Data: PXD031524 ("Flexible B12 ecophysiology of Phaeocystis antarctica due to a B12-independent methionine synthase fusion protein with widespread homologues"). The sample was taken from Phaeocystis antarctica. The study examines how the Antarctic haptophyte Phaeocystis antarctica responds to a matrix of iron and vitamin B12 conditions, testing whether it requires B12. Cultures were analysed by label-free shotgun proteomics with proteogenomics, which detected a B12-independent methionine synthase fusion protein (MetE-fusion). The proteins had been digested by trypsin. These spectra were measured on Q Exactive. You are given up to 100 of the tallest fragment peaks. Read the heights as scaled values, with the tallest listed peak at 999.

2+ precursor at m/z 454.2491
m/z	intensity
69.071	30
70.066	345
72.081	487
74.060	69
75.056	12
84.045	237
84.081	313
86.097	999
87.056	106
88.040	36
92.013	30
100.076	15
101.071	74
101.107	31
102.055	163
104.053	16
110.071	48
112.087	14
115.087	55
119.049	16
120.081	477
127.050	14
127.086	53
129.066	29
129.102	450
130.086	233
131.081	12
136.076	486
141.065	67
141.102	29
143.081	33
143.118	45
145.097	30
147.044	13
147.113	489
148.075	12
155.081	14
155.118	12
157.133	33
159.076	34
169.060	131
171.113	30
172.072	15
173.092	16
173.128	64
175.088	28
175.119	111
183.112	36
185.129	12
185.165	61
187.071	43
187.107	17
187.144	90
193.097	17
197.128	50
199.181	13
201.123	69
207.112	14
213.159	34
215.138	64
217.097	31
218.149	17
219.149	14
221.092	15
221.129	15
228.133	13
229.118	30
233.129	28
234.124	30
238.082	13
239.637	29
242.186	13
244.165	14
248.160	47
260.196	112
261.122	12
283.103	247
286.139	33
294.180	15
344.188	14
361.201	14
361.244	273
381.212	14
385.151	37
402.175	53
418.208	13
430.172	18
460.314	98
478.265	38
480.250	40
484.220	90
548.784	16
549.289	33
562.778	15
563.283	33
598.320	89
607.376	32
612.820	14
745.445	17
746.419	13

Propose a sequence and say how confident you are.
EGNFVTLK (0.99)

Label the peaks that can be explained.
y1 at 147.11, y2 at 260.20, y3 at 361.24, y4 at 460.31, y5 at 607.38, b2 at 187.07, y1-H2O at 129.10, y1-NH3 at 130.09, y2-H2O at 242.19, y7-NH3 2+ at 381.21, b2-H2O at 169.06, b3-H2O at 283.10, b4-H2O at 430.17, a1 at 102.06, a2 at 159.08, int(GN) at 172.07, int(VT-CO) at 173.13, int(VT-H2O) at 183.11, int(TL-CO) at 187.14, int(TL-H2O) at 197.13, int(VT) at 201.12, int(TL) at 215.14, int(GNFV) at 418.21, imm(V) at 72.08, imm(T) at 74.06, imm(E-H2O) at 84.05, imm(K-NH3) at 84.08, imm(L/I) at 86.10, imm(N) at 87.06, imm(K) at 101.11, imm(F) at 120.08

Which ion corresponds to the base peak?
The m/z 86.097 peak is imm(L/I), meaning the immonium ion of leucine or isoleucine.